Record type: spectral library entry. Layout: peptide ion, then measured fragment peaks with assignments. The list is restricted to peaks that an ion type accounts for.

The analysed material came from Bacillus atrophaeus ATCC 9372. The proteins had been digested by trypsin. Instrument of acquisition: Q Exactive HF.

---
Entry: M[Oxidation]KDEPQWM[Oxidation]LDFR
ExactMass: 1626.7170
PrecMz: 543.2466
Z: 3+
mzs: [120.080, 159.091, 175.120, 276.133, 322.187, 437.214, 520.206, 550.297, 819.411, 883.414]
intensities: [97, 68, 31, 19, 100, 22, 33, 25, 32, 30]
assignment: ["immonium F", "immonium W", "y1", "b2", "y2", "y3", "b4", "y4", "y6-64", "y6"]
Reliability: firm, 99%

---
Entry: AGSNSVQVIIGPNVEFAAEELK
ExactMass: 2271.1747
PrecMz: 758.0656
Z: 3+
mzs: [260.196, 269.123, 311.170, 368.191, 498.232, 518.279, 589.321, 623.820, 644.305, 660.357, 725.354, 726.340, 743.365, 807.422, 839.418, 856.450, 918.446, 936.466, 969.520, 1035.530, 1149.582, 1246.629, 1303.651]
intensities: [17, 17, 15, 17, 14, 18, 28, 20, 28, 52, 19, 23, 49, 94, 19, 30, 13, 100, 14, 33, 20, 31, 47]
assignment: ["y2", "int GPN", "int PNV", "int GPNV", "b6-18", "y4", "y5", "y11^2+", "b7", "y6", "b8-18", "b8-17", "b8", "y7", "b9-17", "b9", "y8-18", "y8", "b10", "y9", "y10", "y11", "y12"]
Reliability: firm, 99%

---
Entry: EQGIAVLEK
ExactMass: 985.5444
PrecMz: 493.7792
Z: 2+
mzs: [72.081, 84.045, 84.081, 86.097, 102.055, 129.102, 130.086, 143.118, 147.112, 171.113, 213.159, 240.097, 241.081, 242.150, 258.108, 258.145, 276.157, 284.196, 297.117, 341.219, 389.238, 410.204, 481.240, 488.305, 559.344, 672.425, 729.447]
intensities: [29, 32, 65, 100, 27, 55, 13, 35, 23, 15, 6, 44, 7, 8, 13, 22, 26, 10, 28, 11, 38, 13, 7, 19, 72, 9, 47]
assignment: ["immonium V", "immonium E-18", "immonium K-17", "immonium L/I", "a1", "y1-18", "y1-17", "int GI-28", "y1", "int GI", "int VL", "b2-18", "b2-17", "int GIA", "b2", "y2-18", "y2", "int IAV", "b3-18", "int GIAV", "y3", "b4-18", "b5-18", "y4", "y5", "y6", "y7"]
Reliability: firm, 99%